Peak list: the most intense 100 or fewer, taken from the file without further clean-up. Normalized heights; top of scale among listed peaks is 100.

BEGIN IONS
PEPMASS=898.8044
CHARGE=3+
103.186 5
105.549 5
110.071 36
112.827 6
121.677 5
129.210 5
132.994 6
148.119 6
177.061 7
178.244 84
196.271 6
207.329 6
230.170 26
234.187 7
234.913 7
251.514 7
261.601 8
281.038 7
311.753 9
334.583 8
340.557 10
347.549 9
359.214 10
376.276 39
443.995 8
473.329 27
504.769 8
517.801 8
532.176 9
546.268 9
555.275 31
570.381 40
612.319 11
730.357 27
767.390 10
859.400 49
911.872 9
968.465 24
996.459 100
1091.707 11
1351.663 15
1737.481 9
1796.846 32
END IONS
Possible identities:
1. (tmt)-EQQDEHILEVTVTDNGSPPK(tmt), high
Chemical formula: C110[13C]8H190N28[15N]2O41 | Theoretical neutral mass: 2693.3914 Da | Mass error: -0.0 ppm | Explained intensity: 58% | Backbone bonds with an ion: 9 of 19 | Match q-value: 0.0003 | Taxon: Homo sapiens
Peak labels: [(110.071, "imm H"), (230.170, "intact tag"), (359.214, "b1"), (376.276, "y1"), (473.329, "y2"), (546.268, "b7-H2O²⁺"), (555.275, "b7²⁺"), (570.381, "y3"), (730.357, "b4"), (767.390, "b11-H2O²⁺"), (859.400, "b5"), (968.465, "a6"), (996.459, "b6"), (1351.663, "b9")]

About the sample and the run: Organism: Homo sapiens. Conditions of this sample: material: secretome (cell culture supernatant). Peptides were generated by digestion with trypsin. Note that the instrument was Q Exactive.